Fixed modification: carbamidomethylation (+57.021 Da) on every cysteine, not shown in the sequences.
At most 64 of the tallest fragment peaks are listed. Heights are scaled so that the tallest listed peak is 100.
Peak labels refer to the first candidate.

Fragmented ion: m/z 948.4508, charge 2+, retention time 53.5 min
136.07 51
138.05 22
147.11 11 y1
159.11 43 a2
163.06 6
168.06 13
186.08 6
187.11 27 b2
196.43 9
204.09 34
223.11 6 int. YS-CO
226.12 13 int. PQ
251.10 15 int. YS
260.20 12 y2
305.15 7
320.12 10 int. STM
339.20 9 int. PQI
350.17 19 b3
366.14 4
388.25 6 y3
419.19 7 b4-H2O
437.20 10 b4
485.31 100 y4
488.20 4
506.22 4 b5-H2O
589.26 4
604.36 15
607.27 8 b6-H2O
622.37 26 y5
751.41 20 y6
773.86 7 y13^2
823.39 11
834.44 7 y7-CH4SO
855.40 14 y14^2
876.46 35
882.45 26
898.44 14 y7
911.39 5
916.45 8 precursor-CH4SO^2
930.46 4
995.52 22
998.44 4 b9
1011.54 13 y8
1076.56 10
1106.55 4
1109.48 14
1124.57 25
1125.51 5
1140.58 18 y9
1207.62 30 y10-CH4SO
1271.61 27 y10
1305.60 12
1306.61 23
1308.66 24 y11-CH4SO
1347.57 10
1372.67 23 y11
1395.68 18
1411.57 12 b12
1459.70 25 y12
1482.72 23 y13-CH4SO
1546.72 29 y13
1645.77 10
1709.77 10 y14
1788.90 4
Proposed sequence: SVYSSTMELM[+15.9949]EHPQIK
Estimated confidence: about even, 60%
Competing matches: SVYSSTM[+15.9949]ELMEHPQIK, less likely, 35%
Source protein: ATP citrate synthase (acl1, A0A8S8ZNB4) | Protein positions: 137-152 | Measured neutral mass: 1894.887 Da

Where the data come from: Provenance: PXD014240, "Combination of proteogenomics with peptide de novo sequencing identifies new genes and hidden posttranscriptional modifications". Sample organism: Sordaria macrospora. Experimental condition: strain: R19027 (wild type); genotype: wild type; genome: PRJNA391581; material: mycelium; time: 7 days; medium: BMM liquid medium; method: trypsin digestion, pH 8. Digestion of the proteins employed trypsin.